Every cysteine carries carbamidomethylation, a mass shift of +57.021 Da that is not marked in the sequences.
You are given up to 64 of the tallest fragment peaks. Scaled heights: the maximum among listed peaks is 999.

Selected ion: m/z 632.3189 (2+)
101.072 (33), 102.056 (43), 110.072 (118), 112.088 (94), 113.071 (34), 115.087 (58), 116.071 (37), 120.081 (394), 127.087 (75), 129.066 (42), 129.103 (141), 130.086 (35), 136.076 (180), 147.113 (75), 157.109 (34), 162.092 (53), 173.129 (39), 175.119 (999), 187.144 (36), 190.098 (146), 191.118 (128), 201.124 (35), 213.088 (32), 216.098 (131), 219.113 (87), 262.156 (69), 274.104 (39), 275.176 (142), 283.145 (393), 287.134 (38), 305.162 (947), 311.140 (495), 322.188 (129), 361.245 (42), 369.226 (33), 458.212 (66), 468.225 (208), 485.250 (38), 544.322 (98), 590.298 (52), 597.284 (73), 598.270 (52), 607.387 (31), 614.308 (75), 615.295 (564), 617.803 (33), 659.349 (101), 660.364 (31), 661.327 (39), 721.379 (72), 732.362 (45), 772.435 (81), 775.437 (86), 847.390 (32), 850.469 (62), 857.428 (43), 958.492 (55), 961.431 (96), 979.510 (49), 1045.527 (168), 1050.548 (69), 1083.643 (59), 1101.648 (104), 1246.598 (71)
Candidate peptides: {"FASGEIDAGQLR": "99%"}
Modified residues: none
Intensity explained: 31%
Backbone bonds with an ion: 6 of 11
Measured neutral mass: 1262.623 Da
Order not shown by the fragments: F1-A2, G4-E5, A8-L11
Ion assignments:
immonium Q	101.072
immonium E	102.056
immonium R-NH3	112.088
immonium F	120.081
y1-H2O	157.109
y1	175.119
a2	191.118
internal ASG	216.098
b2	219.113
internal SGE	274.104
y5	544.322
y6	659.349
y7	772.435
y9	958.492
y10	1045.527

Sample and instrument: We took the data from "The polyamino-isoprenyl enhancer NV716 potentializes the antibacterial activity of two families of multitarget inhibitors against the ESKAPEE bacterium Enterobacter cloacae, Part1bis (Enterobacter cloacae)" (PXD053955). Taxonomy: Enterobacter cloacae. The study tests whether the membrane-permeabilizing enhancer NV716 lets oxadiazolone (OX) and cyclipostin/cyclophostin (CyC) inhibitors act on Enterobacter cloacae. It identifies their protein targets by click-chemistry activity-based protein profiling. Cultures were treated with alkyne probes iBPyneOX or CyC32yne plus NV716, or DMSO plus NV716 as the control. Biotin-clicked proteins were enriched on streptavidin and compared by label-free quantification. Sample details: strain: ATCC 23355; material: cell lysate; extract: streptavidin enrichment of click-labelled proteins. The proteins were cleaved with trypsin. For these measurements the instrument was Q Exactive Plus. Processing: isotope clusters collapsed and converted to charge 1; other peaks left as measured.